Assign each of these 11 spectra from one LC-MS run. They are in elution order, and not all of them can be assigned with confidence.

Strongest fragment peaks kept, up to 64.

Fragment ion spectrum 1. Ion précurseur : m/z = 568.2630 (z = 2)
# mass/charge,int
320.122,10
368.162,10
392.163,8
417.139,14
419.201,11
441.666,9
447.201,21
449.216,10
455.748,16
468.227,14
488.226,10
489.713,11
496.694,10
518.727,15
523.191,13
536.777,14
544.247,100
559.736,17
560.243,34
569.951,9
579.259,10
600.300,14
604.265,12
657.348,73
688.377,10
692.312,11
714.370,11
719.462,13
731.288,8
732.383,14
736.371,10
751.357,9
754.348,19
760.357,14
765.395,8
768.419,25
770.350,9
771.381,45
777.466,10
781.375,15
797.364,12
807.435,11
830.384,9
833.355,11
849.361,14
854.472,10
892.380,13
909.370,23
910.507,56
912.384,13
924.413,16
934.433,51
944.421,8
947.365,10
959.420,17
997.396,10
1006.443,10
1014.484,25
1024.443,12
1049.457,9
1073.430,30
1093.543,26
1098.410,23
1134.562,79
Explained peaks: {"447.201": "y3", "544.247": "y4", "657.348": "y5", "754.348": "y6-NH3", "771.381": "y6", "934.433": "y7"}
Interpretation: SNYNLPM[Dioxidation]HK [75%]

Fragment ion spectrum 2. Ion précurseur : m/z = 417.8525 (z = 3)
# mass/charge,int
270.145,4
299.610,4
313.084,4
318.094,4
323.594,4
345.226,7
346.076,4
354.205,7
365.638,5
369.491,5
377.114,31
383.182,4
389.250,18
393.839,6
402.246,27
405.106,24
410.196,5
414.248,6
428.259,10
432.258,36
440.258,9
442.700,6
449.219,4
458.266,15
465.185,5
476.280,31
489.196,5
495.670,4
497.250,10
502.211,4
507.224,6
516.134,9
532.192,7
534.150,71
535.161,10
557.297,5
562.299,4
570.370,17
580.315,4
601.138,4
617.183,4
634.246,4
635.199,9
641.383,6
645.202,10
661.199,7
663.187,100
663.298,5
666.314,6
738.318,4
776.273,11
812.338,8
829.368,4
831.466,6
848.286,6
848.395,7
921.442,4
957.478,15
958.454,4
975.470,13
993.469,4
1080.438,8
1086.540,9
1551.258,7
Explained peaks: {"377.114": "a3", "389.250": "y3", "405.106": "b3", "458.266": "y4-H2O", "476.280": "y4", "516.134": "b4-H2O", "534.150": "b4", "635.199": "a5", "663.187": "b5", "776.273": "b6"}
Interpretation: NHEEEISTLR + an aluminium ion in place of three protons (+23.958 Da) (site open) [90%]

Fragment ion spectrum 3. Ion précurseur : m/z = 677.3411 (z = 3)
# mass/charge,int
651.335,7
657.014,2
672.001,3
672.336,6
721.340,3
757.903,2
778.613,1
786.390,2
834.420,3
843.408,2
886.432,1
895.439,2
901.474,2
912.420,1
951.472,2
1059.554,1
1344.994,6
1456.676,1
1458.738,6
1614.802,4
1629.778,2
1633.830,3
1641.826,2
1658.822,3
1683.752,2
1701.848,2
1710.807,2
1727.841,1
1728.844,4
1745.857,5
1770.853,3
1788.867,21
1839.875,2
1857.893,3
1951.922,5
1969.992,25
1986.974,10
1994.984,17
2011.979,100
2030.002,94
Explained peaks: {"721.340": "y11-NH3++", "886.432": "y15-NH3++", "901.474": "b9", "951.472": "y16++", "1458.738": "y11", "1614.802": "y13", "1701.848": "y14", "1770.853": "y15-H2O", "1788.867": "y15"}
Interpretation: QLSSGVSEIRHTADRW[Dioxidation]R [30%]

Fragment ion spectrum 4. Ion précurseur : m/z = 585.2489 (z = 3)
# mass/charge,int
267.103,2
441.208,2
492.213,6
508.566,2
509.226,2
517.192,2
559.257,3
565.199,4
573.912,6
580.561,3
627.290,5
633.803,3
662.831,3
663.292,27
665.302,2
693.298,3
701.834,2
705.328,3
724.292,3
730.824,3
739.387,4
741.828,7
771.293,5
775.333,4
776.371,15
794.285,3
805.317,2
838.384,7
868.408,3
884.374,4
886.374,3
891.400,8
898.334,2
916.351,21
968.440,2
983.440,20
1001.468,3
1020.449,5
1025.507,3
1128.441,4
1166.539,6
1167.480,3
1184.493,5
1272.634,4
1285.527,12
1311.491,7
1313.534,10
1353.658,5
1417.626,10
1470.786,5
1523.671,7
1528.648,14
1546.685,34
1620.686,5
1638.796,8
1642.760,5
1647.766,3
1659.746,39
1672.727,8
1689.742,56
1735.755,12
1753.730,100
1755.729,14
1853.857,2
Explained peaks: {"441.208": "y3", "508.566": "y12+++", "627.290": "y4", "665.302": "y10++", "838.384": "y6", "898.334": "b8-H2O", "916.351": "b8", "1166.539": "y9", "1285.527": "a11", "1313.534": "b11", "1523.671": "y12", "1620.686": "y13-H2O", "1753.730": "prec"}
Interpretation: N[Deamidated]DGHYRGDPNWFM[Oxidation]K [65%]

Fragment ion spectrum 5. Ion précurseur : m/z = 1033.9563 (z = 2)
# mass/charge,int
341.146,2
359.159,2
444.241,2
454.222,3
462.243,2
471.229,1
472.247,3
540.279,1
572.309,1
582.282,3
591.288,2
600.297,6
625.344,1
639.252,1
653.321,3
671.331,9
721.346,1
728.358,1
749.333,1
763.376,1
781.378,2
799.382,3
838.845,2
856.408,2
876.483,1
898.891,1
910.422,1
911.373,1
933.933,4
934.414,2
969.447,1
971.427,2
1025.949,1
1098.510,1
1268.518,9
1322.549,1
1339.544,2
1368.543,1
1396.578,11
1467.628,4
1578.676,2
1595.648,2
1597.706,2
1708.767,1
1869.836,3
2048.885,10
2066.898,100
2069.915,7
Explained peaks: {"341.146": "b4-H2O", "359.159": "b4", "444.241": "y4-H2O", "454.222": "b5-H2O", "472.247": "b5", "582.282": "b6-H2O", "591.288": "y5", "600.297": "b6", "653.321": "b7-H2O", "671.331": "b7", "728.358": "b8", "781.378": "b9-H2O", "799.382": "b9", "856.408": "b10", "910.422": "y7", "933.933": "y18++", "971.427": "b11", "1268.518": "y11", "1322.549": "y12-NH3", "1339.544": "y12", "1396.578": "y13", "1467.628": "y14", "1578.676": "y15-NH3", "1708.767": "y16", "2066.898": "prec"}
Interpretation: AEASIQAGAGDGEW[Trp->Kynurenin]EESEVK [85%]

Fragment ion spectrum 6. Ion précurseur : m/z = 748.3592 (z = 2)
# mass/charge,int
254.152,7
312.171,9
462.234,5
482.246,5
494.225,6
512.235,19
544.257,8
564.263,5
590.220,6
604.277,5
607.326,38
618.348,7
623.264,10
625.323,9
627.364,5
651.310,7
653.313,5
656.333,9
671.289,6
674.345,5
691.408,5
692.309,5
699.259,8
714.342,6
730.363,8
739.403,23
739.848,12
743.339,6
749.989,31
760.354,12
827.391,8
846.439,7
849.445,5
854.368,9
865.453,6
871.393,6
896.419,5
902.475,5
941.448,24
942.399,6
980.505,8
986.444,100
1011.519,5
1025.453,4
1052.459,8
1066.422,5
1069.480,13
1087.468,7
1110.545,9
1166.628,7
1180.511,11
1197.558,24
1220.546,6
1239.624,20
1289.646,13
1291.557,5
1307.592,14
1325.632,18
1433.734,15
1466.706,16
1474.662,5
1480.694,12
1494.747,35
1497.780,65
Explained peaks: {"607.326": "y4-H2O", "625.323": "y4", "651.310": "b6-H2O", "739.848": "prec-NH3++", "827.391": "y6", "854.368": "b8-NH3", "871.393": "b8", "941.448": "y7", "1052.459": "y8-NH3", "1069.480": "y8", "1180.511": "y9-NH3", "1197.558": "y9", "1307.592": "y10-H2O", "1325.632": "y10"}
Interpretation: GLQQQNSDW[Oxidation]YLK [70%]

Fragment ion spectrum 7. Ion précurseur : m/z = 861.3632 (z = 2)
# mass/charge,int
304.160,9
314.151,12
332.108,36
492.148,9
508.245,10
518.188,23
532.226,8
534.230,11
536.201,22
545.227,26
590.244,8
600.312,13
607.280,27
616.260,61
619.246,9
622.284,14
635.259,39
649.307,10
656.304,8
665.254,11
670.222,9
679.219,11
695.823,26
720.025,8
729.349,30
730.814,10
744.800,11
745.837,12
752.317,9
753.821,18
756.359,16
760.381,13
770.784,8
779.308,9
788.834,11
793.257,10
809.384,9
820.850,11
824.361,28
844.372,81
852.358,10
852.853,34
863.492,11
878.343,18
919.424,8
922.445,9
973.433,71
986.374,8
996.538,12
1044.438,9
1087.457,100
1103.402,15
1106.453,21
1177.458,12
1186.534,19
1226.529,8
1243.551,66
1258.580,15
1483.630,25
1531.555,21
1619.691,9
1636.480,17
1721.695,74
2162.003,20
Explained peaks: {"332.108": "b3", "518.188": "b5-H2O", "536.201": "b5", "545.227": "y5", "616.260": "y6", "622.284": "y12++", "635.259": "b6", "695.823": "y13++", "729.349": "y7", "844.372": "y8", "852.358": "prec-H2O++", "852.853": "prec-NH3++", "878.343": "b8", "973.433": "y9", "1087.457": "y10", "1106.453": "b10", "1186.534": "y11", "1226.529": "y12-NH3", "1243.551": "y12"}
Interpretation: SEDFGVNEDLADSD[Dehydrated]AR [30%]; SEDFGVNEDLAD[Dehydrated]SDAR [30%]; SEDFGVNEDLADS[Dehydrated]DAR [25%]
Too few site-determining ions to place the modification firmly.

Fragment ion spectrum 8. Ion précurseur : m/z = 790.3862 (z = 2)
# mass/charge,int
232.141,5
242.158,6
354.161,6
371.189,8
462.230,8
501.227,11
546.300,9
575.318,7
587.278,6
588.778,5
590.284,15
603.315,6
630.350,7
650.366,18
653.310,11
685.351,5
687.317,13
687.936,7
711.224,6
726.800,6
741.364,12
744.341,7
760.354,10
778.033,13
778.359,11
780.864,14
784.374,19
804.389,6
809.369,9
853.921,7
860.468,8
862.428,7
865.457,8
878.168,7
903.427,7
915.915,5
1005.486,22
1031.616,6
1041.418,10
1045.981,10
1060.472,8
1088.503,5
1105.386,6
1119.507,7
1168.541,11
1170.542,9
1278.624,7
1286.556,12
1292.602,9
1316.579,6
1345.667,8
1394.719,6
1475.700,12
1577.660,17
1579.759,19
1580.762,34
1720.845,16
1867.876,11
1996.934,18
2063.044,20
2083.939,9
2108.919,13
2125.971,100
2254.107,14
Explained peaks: {"462.230": "y4", "575.318": "b5", "590.284": "y6", "1005.486": "y9", "1168.541": "y10", "1394.719": "y12"}
Interpretation: GQIIYTWQGAN[Deamidated]ATR [60%]

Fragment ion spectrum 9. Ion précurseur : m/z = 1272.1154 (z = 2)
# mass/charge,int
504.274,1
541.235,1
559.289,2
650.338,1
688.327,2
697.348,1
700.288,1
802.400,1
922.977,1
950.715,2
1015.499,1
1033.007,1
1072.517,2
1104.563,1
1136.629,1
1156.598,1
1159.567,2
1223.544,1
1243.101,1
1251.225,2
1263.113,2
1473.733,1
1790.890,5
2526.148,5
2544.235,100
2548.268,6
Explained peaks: {"559.289": "y5", "688.327": "y6", "697.348": "b7", "1263.113": "prec-H2O++"}
Interpretation: GVDPTQVSSSLSPEGTLTVEAPM[Oxidation]PK [40%]; GVDPTQVSSSLSPEGTLTVEAP[Oxidation]MPK [10%]; GVDPTQVSSSLSPEGTLTVEAPMP[Oxidation]K [10%]
Too few site-determining ions to place the modification firmly.

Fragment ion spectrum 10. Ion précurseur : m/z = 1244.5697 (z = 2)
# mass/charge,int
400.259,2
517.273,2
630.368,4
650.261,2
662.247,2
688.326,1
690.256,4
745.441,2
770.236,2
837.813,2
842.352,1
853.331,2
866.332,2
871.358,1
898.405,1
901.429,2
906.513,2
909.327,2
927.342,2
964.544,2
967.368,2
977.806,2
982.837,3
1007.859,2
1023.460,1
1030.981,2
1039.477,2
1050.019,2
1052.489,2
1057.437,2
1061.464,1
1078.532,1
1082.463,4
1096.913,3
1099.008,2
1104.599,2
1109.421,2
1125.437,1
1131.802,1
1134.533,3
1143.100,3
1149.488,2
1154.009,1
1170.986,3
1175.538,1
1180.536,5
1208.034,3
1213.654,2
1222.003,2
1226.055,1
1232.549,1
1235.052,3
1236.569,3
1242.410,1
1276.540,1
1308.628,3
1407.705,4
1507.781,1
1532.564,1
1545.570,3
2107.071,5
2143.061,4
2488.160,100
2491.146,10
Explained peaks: {"517.273": "y4", "630.368": "y5", "853.331": "b7", "906.513": "y7", "1078.532": "y9", "1134.533": "y19++", "1180.536": "b10", "1308.628": "y11", "1407.705": "y12"}
Interpretation: GYPNEEYEVVTEDGYILEVNR [65%]

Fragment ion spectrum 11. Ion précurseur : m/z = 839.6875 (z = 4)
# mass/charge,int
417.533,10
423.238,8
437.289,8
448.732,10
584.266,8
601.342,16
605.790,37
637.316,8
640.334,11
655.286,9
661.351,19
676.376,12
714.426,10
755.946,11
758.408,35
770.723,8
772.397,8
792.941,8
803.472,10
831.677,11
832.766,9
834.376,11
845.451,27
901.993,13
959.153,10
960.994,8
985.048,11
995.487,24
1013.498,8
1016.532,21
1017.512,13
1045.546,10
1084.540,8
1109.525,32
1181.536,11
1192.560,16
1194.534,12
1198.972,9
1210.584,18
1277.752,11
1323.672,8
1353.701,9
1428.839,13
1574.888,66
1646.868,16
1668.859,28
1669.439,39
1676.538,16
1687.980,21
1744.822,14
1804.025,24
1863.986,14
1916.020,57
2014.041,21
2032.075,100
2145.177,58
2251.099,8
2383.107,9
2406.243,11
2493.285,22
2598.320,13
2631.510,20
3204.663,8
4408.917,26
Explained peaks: no assignments
Interpretation: unknown

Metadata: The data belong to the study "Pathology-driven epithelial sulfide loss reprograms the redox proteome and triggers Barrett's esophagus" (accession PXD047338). Source species: Homo sapiens. Experimental condition: material: esophageal biopsy. The protease here was trypsin. Note that the instrument was timsTOF Pro 2.